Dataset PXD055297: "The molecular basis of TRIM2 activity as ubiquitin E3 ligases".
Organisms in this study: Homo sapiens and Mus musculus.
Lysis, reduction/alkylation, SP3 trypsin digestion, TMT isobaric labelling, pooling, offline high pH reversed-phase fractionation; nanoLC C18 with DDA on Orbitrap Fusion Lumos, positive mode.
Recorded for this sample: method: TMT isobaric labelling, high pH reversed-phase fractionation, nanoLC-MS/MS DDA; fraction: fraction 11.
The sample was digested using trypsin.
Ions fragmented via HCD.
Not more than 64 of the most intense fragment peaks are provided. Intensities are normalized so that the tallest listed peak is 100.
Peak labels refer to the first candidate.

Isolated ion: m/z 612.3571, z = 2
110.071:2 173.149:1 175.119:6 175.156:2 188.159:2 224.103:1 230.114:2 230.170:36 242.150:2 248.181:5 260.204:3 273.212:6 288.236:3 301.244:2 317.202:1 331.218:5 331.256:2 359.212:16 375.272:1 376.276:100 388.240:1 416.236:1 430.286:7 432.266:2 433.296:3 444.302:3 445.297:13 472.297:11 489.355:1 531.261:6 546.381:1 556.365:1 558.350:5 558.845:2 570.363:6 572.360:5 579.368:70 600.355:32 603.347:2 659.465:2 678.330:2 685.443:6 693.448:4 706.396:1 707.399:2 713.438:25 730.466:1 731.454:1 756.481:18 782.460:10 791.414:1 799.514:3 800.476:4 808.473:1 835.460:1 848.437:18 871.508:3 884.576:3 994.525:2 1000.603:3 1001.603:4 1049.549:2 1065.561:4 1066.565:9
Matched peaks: 230.170 tag ion | 376.276 y1 | 388.240 a2 | 416.236 b2 | 433.296 y2 | 531.261 b3 | 546.381 y3 | 603.347 parent-18^2 | 678.330 b4 | 693.448 y4 | 791.414 b5 | 808.473 y5 | 848.437 b6
Candidate: (+229.16)-GEDFLGK(+229.16), probability 95%
Elemental formula: C50[13C]8H92N10[15N]2O16; Monoisotopic mass: 1222.6963 Da; Precursor error: +2.7 ppm; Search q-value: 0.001; Neutral mass: 1222.700 Da